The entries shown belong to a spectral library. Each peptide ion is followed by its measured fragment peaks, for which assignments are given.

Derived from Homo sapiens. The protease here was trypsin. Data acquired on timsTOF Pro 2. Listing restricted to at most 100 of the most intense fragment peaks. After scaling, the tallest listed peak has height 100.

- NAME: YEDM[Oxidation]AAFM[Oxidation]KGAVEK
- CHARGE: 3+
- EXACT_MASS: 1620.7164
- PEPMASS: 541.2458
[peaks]
[3213.303, 10]
[1621.772, 26]
[1458.668, 46] [y13]
[1395.651, 32]
[1391.559, 12]
[1389.703, 25]
[1376.671, 13]
[1331.627, 24]
[1329.620, 100] [y12]
[1268.585, 14]
[1265.605, 90]
[1249.561, 5]
[1224.395, 6]
[1214.589, 17] [y11]
[1201.628, 18]
[1184.549, 10]
[1161.558, 5]
[1101.540, 6]
[1086.596, 6]
[1084.433, 7]
[1069.559, 8]
[1067.544, 15] [y10]
[1055.506, 5]
[1041.482, 8]
[1003.545, 9]
[996.510, 24] [y9]
[990.452, 5]
[955.389, 16]
[950.277, 5]
[937.465, 8]
[932.530, 10]
[925.475, 55] [y8]
[891.409, 19]
[889.452, 6]
[863.481, 10]
[861.476, 25] [y8-CH4SO]
[793.414, 12]
[791.403, 92]
[780.413, 6]
[778.415, 13] [y7]
[774.395, 15]
[765.931, 5]
[756.266, 5]
[730.339, 27]
[721.346, 8]
[715.383, 10]
[712.861, 8]
[697.834, 7]
[694.353, 29]
[689.341, 6]
[686.384, 5]
[656.833, 16]
[652.376, 6]
[641.847, 7]
[639.815, 7]
[631.376, 17] [y6]
[629.271, 7]
[628.335, 6]
[620.793, 7]
[616.850, 5]
[586.330, 7]
[575.797, 18]
[565.309, 7]
[558.325, 8]
[555.172, 8] [b4]
[551.253, 8]
[536.233, 7]
[534.214, 8]
[529.917, 6]
[514.563, 6]
[511.238, 10]
[509.746, 7]
[506.297, 8]
[503.283, 39] [y5]
[500.258, 6]
[488.207, 10]
[487.786, 5]
[485.302, 7]
[475.182, 8]
[462.641, 5]
[460.560, 7]
[445.133, 6]
[442.097, 6]
[438.225, 5]
[424.728, 6]
[396.220, 6]
[387.692, 9]
[374.101, 12]
[372.200, 7]
[347.167, 6]
[329.675, 7]
[329.112, 5]
[323.634, 6]
[319.107, 8]
[316.091, 5]
[293.203, 6]
[293.111, 13] [b2]
[265.115, 17] [a2]
[258.149, 7] [y2-H2O]
[194.602, 6]
How sure: 99%

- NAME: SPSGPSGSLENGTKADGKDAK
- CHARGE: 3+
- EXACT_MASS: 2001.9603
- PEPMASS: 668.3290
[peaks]
[2263.119, 2]
[2002.952, 100]
[1984.964, 21]
[1915.949, 25] [y20]
[1818.887, 18] [y19]
[1785.773, 3]
[1714.860, 3]
[1674.844, 16] [y17]
[1578.794, 7]
[1527.735, 2]
[1514.723, 3]
[1491.739, 2]
[1440.696, 1]
[1336.635, 43]
[1320.603, 4]
[1256.582, 4]
[1234.569, 2]
[1221.557, 3]
[1204.637, 1]
[1198.573, 1]
[1151.568, 1]
[1142.506, 2]
[1109.542, 2]
[1079.436, 4]
[1055.462, 2]
[1051.507, 8]
[1019.481, 7]
[981.480, 5]
[963.502, 2]
[958.459, 1] [y20 2+]
[950.507, 2]
[938.458, 3]
[930.434, 1]
[929.451, 2]
[927.480, 1]
[926.993, 1]
[902.444, 2]
[900.941, 3] [y19-H2O 2+]
[892.438, 1]
[881.411, 2] [b10-H2O]
[871.970, 1]
[866.424, 5] [y18 2+]
[853.414, 1]
[850.420, 1]
[845.892, 2]
[835.900, 1] [b18 2+]
[832.462, 4] [y8]
[829.406, 2] [y17-NH3 2+]
[820.405, 1]
[816.472, 1]
[812.365, 2]
[788.405, 2]
[785.388, 1]
[780.383, 2] [y16-H2O 2+]
[772.273, 1]
[770.396, 1]
[760.370, 2]
[756.379, 1]
[746.875, 1]
[744.833, 2]
[742.351, 2]
[736.876, 1] [y15-H2O 2+]
[735.333, 2]
[729.354, 1]
[725.340, 1]
[721.850, 1]
[717.369, 2] [y14 2+]
[716.494, 2]
[704.346, 3] [y7]
[686.329, 3]
[661.307, 2]
[659.821, 6]
[657.296, 2] [b8]
[652.816, 5]
[639.322, 3] [y20 3+]
[638.720, 2]
[633.318, 2] [y6]
[610.781, 3]
[605.175, 2]
[602.746, 2]
[572.739, 4]
[553.268, 6]
[551.247, 6]
[550.720, 3]
[546.764, 2]
[543.762, 2]
[535.765, 2]
[533.715, 2]
[532.301, 2]
[529.696, 2]
[505.252, 3]
[500.294, 2]
[491.191, 1]
[477.175, 1]
[471.253, 2]
[453.752, 1]
[408.202, 1]
[407.618, 2]
[405.690, 1]
[402.669, 1]
How sure: 99%